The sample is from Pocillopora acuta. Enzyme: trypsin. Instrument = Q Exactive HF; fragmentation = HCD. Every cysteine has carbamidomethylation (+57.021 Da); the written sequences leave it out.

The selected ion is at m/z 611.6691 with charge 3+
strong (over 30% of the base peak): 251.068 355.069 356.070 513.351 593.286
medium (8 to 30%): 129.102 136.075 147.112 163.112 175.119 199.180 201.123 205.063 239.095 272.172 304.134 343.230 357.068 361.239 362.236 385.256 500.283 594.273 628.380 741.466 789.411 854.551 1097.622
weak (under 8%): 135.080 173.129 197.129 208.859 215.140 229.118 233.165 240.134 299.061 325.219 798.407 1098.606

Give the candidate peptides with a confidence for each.
M(ox)GVTAFLNELLDPIRK (confidence 0.99)

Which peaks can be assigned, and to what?
y1-H2O at 129.102, y1 at 147.112, b2 at 205.063, b3-CH4SO at 240.134, b3 at 304.134, y6-H2O²⁺ at 362.236, y4 at 513.351, y5 at 628.380, y6 at 741.466, y7 at 854.551, y9 at 1097.622

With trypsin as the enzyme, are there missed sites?
1, after R15.

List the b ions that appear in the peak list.
b2 and b3.